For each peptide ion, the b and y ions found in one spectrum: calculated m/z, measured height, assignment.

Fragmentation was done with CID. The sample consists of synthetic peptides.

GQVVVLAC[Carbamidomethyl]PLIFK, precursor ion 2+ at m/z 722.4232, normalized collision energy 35
mz:285.156 | y:15 | annotation:b3; mz:294.181 | y:45 | annotation:y2; mz:384.224 | y:18 | annotation:b4; mz:389.220 | y:1 | annotation:y6^2; mz:407.265 | y:10 | annotation:y3; mz:481.281 | y:1 | annotation:y8^2; mz:483.293 | y:27 | annotation:b5; mz:520.349 | y:3 | annotation:y4;
mz:530.815 | y:2 | annotation:y9^2; mz:580.349 | y:7 | annotation:y10^2; mz:596.377 | y:46 | annotation:b6; mz:617.402 | y:37 | annotation:y5; mz:629.883 | y:6 | annotation:y11^2; mz:667.414 | y:79 | annotation:b7; mz:693.913 | y:100 | annotation:y12^2; mz:777.433 | y:99 | annotation:y6;
mz:827.444 | y:30 | annotation:b8; mz:848.470 | y:92 | annotation:y7; mz:924.497 | y:1 | annotation:b9; mz:961.554 | y:80 | annotation:y8; mz:1037.581 | y:16 | annotation:b10; mz:1060.622 | y:56 | annotation:y9; mz:1150.665 | y:93 | annotation:b11; mz:1159.691 | y:30 | annotation:y10;
mz:1258.759 | y:7 | annotation:y11; mz:1297.734 | y:13 | annotation:b12

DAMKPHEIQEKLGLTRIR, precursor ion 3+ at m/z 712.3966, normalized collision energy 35
mz:222.656 | y:1 | annotation:y3^2; mz:272.133 | y:1 | annotation:b5^2; mz:273.180 | y:1 | annotation:y4^2; mz:288.203 | y:1 | annotation:y2; mz:318.112 | y:1 | annotation:b3; mz:329.722 | y:1 | annotation:y5^2; mz:358.232 | y:1 | annotation:y6^2; mz:405.184 | y:1 | annotation:b7^2;
mz:414.774 | y:1 | annotation:y7^2; mz:444.304 | y:1 | annotation:y3; mz:446.207 | y:1 | annotation:b4; mz:478.822 | y:2 | annotation:y8^2; mz:543.260 | y:1 | annotation:b5; mz:543.343 | y:1 | annotation:y9^2; mz:545.352 | y:1 | annotation:y4; mz:590.277 | y:1 | annotation:b10^2;
mz:654.324 | y:1 | annotation:b11^2; mz:658.436 | y:1 | annotation:y5; mz:663.914 | y:3 | annotation:y11^2; mz:680.318 | y:1 | annotation:b6; mz:715.457 | y:1 | annotation:y6; mz:728.436 | y:2 | annotation:y12^2; mz:739.377 | y:1 | annotation:b13^2; mz:795.919 | y:1 | annotation:b14^2;
mz:796.965 | y:6 | annotation:y13^2; mz:809.361 | y:1 | annotation:b7; mz:828.541 | y:1 | annotation:y7; mz:845.492 | y:100 | annotation:y14^2; mz:846.443 | y:16 | annotation:b15^2; mz:909.539 | y:4 | annotation:y15^2; mz:922.445 | y:1 | annotation:b8; mz:924.493 | y:1 | annotation:b16^2;
mz:956.636 | y:1 | annotation:y8; mz:975.059 | y:2 | annotation:y16^2; mz:981.035 | y:2 | annotation:b17^2; mz:1010.578 | y:1 | annotation:y17^2; mz:1050.504 | y:1 | annotation:b9; mz:1085.679 | y:1 | annotation:y9; mz:1179.546 | y:1 | annotation:b10; mz:1213.738 | y:1 | annotation:y10;
mz:1307.641 | y:1 | annotation:b11; mz:1326.822 | y:1 | annotation:y11; mz:1420.725 | y:1 | annotation:b12; mz:1455.864 | y:1 | annotation:y12; mz:1477.747 | y:1 | annotation:b13

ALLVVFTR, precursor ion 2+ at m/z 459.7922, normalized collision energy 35
mz:175.119 | y:4 | annotation:y1; mz:185.128 | y:31 | annotation:b2; mz:276.167 | y:11 | annotation:y2; mz:298.213 | y:42 | annotation:b3; mz:311.190 | y:1 | annotation:y5^2; mz:367.732 | y:34 | annotation:y6^2; mz:397.281 | y:73 | annotation:b4; mz:423.235 | y:58 | annotation:y3;
mz:424.274 | y:7 | annotation:y7^2; mz:496.349 | y:43 | annotation:b5; mz:522.303 | y:100 | annotation:y4; mz:621.372 | y:71 | annotation:y5; mz:643.418 | y:9 | annotation:b6; mz:734.456 | y:81 | annotation:y6; mz:744.465 | y:6 | annotation:b7; mz:847.540 | y:1 | annotation:y7

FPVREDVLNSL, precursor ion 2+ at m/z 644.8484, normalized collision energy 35
mz:219.134 | y:17 | annotation:y2; mz:245.128 | y:3 | annotation:b2; mz:315.174 | y:22 | annotation:b5^2; mz:333.177 | y:15 | annotation:y3; mz:344.197 | y:4 | annotation:b3; mz:372.687 | y:1 | annotation:b6^2; mz:422.222 | y:2 | annotation:b7^2; mz:446.261 | y:11 | annotation:y4;
mz:473.254 | y:1 | annotation:y8^2; mz:478.764 | y:6 | annotation:b8^2; mz:500.298 | y:11 | annotation:b4; mz:522.788 | y:6 | annotation:y9^2; mz:535.785 | y:48 | annotation:b9^2; mz:545.329 | y:6 | annotation:y5; mz:571.314 | y:21 | annotation:y10^2; mz:579.301 | y:56 | annotation:b10^2;
mz:629.341 | y:5 | annotation:b5; mz:660.356 | y:1 | annotation:y6; mz:744.367 | y:19 | annotation:b6; mz:789.399 | y:2 | annotation:y7; mz:843.436 | y:77 | annotation:b7; mz:945.500 | y:8 | annotation:y8; mz:956.520 | y:100 | annotation:b8; mz:1044.568 | y:11 | annotation:y9;
mz:1070.563 | y:49 | annotation:b9; mz:1141.621 | y:2 | annotation:y10; mz:1157.595 | y:3 | annotation:b10

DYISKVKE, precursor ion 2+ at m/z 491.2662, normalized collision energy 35
mz:148.060 | y:7 | annotation:y1; mz:252.163 | y:4 | annotation:y4^2; mz:276.155 | y:5 | annotation:y2; mz:279.098 | y:22 | annotation:b2; mz:304.158 | y:16 | annotation:b5^2; mz:352.221 | y:8 | annotation:y6^2; mz:375.224 | y:9 | annotation:y3; mz:392.182 | y:8 | annotation:b3;
mz:417.740 | y:7 | annotation:b7^2; mz:433.753 | y:100 | annotation:y7^2; mz:479.214 | y:11 | annotation:b4; mz:503.319 | y:5 | annotation:y4; mz:590.351 | y:50 | annotation:y5; mz:607.309 | y:5 | annotation:b5; mz:703.435 | y:25 | annotation:y6; mz:706.377 | y:11 | annotation:b6;
mz:834.472 | y:11 | annotation:b7

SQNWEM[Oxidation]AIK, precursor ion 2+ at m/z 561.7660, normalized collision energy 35
mz:216.098 | y:33 | annotation:b2; mz:239.638 | y:1 | annotation:y4^2; mz:260.197 | y:10 | annotation:y2; mz:304.160 | y:1 | annotation:y5^2; mz:330.141 | y:7 | annotation:b3; mz:331.234 | y:5 | annotation:y3; mz:397.199 | y:1 | annotation:y6^2; mz:454.221 | y:4 | annotation:y7^2;
mz:478.269 | y:10 | annotation:y4; mz:516.220 | y:16 | annotation:b4; mz:518.250 | y:6 | annotation:y8^2; mz:607.312 | y:26 | annotation:y5; mz:645.263 | y:4 | annotation:b5; mz:792.298 | y:4 | annotation:b6; mz:793.391 | y:27 | annotation:y6; mz:863.335 | y:9 | annotation:b7;
mz:907.434 | y:100 | annotation:y7; mz:976.419 | y:35 | annotation:b8; mz:1035.493 | y:1 | annotation:y8

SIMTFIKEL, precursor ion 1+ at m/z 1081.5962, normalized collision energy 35
mz:332.164 | y:1 | annotation:b3; mz:389.239 | y:13 | annotation:y3; mz:433.212 | y:3 | annotation:b4; mz:502.324 | y:9 | annotation:y4; mz:580.280 | y:12 | annotation:b5; mz:649.392 | y:5 | annotation:y5; mz:693.364 | y:17 | annotation:b6; mz:750.440 | y:15 | annotation:y6;
mz:821.459 | y:4 | annotation:b7; mz:881.480 | y:8 | annotation:y7; mz:950.502 | y:100 | annotation:b8

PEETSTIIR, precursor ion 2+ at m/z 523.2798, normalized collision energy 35
mz:175.119 | y:4 | annotation:y1; mz:227.103 | y:32 | annotation:b2; mz:288.203 | y:6 | annotation:y2; mz:295.187 | y:1 | annotation:y5^2; mz:345.711 | y:1 | annotation:y6^2; mz:356.145 | y:19 | annotation:b3; mz:401.287 | y:6 | annotation:y3; mz:410.232 | y:1 | annotation:y7^2;
mz:457.193 | y:9 | annotation:b4; mz:474.753 | y:2 | annotation:y8^2; mz:502.335 | y:14 | annotation:y4; mz:544.225 | y:3 | annotation:b5; mz:589.367 | y:23 | annotation:y5; mz:645.273 | y:2 | annotation:b6; mz:690.414 | y:41 | annotation:y6; mz:758.357 | y:2 | annotation:b7;
mz:819.457 | y:100 | annotation:y7; mz:871.441 | y:3 | annotation:b8; mz:948.500 | y:24 | annotation:y8

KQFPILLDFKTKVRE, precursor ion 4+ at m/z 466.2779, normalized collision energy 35
mz:148.060 | y:1 | annotation:y1; mz:202.119 | y:1 | annotation:y3^2; mz:211.462 | y:1 | annotation:y5^3; mz:251.145 | y:8 | annotation:b4^2; mz:254.161 | y:1 | annotation:y6^3; mz:257.161 | y:1 | annotation:b2; mz:266.166 | y:1 | annotation:y4^2; mz:303.184 | y:3 | annotation:y7^3;
mz:304.162 | y:1 | annotation:y2; mz:307.687 | y:9 | annotation:b5^2; mz:316.690 | y:2 | annotation:y5^2; mz:341.526 | y:3 | annotation:y8^3; mz:364.229 | y:19 | annotation:b6^2; mz:380.737 | y:4 | annotation:y6^2; mz:403.230 | y:3 | annotation:y3; mz:404.229 | y:23 | annotation:b3;
mz:416.915 | y:2 | annotation:y10^3; mz:420.771 | y:8 | annotation:b7^2; mz:454.610 | y:26 | annotation:y11^3; mz:478.284 | y:1 | annotation:b8^2; mz:487.294 | y:8 | annotation:b12^3; mz:501.282 | y:58 | annotation:b4; mz:520.317 | y:1 | annotation:b13^3; mz:531.325 | y:2 | annotation:y4;
mz:578.670 | y:19 | annotation:y14^3; mz:614.366 | y:100 | annotation:b5; mz:632.373 | y:4 | annotation:y5; mz:666.390 | y:1 | annotation:b11^2; mz:681.411 | y:6 | annotation:y11^2; mz:727.450 | y:37 | annotation:b6; mz:729.938 | y:9 | annotation:y12^2; mz:730.437 | y:5 | annotation:b12^2;
mz:760.468 | y:1 | annotation:y6; mz:803.472 | y:1 | annotation:y13^2; mz:840.534 | y:1 | annotation:b7; mz:867.501 | y:1 | annotation:y14^2; mz:907.536 | y:1 | annotation:y7; mz:955.561 | y:1 | annotation:b8; mz:1022.563 | y:1 | annotation:y8; mz:1102.630 | y:1 | annotation:b9